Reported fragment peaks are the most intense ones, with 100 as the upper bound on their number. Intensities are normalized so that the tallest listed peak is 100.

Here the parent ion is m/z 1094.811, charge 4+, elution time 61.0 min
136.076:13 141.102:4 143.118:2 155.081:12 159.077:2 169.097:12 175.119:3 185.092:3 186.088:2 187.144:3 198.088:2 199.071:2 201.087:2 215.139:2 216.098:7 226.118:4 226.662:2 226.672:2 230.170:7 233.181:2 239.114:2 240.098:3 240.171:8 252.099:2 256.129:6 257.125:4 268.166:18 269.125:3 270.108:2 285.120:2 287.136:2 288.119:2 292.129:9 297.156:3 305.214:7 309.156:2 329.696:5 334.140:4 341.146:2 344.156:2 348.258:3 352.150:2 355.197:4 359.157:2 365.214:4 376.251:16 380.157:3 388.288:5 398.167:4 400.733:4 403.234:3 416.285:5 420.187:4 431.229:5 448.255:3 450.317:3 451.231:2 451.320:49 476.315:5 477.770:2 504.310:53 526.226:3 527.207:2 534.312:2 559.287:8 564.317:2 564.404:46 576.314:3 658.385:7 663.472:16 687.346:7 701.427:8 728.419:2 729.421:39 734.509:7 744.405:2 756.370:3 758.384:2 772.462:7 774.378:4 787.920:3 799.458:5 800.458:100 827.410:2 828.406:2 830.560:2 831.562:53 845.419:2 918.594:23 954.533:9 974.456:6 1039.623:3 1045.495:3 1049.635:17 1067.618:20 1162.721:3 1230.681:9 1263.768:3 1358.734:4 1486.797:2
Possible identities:
1. [TMTpro]-AQPGAAPGIYQQSAEASSSQGTAANSQSYTIMSPAVLK[TMTpro]	almost certain
Matched intensity: 84%
Protein match: RNA-binding protein 10 (RBM10, P98175)
Protein's organism: Homo sapiens
Observed mass: 4375.215 Da
Residues whose order the peaks leave open: P3-G4, P7-G8, S13-Y29
Labelled peaks: 800.458 [b6], 831.562 [y5], 504.310 [b2], 451.320 [y1], 564.404 [y2], 729.421 [b5], 918.594 [y6], 1067.618 [b9], 268.166 [internal PGI], 1049.635 [y7], 663.472 [y3], 376.251 [b1], 136.076 [Y immonium], 155.081 [internal PG], 169.097 [internal AP], 954.533 [b8], 1230.681 [b10], 292.129 [internal YQ], 559.287 [internal PGIYQ], 701.427 [a5], 734.509 [y4], 772.462 [a6], 687.346 [internal PGIYQQ], 216.098 [internal QS], 658.385 [b4], 305.214 [whole tag], 256.129 [internal SPA], 476.315 [a2], 416.285 [y5^2+], 431.229 [internal PGIY], 226.118 [internal QP], 334.140 [internal SYT-18], 257.125 [internal QQ], 420.187 [internal YQQ], 1358.734 [b11], 141.102 [internal AP-28], 355.197 [internal SPAV], 1263.768 [y9], 187.144 [internal TI-28], 1162.721 [y8], 297.156 [internal PGAA], 348.258 [a1], 1039.623 [a9], 185.092 [internal SP], 269.125 [internal QSA-18], 352.150 [internal SYT], 288.119 [internal SAE], 270.108 [internal SAE-18], 344.156 [internal QQS], 201.087 [internal AE], 359.157 [internal SAEA], 451.231 [internal PGAAPG], 159.077 [internal SA], 198.088 [internal QS-18], 287.136 [internal QSA], 186.088 [internal QG], 215.139 [internal TI], 1486.797 [b12]

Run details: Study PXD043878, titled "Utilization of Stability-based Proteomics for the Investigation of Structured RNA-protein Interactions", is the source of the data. The sample is from Homo sapiens. Experimental condition: strain: LNCaP; material: nuclear lysate. The proteins were cleaved with trypsin. The instrument was Orbitrap Exploris 480, and the fragmentation method was HCD.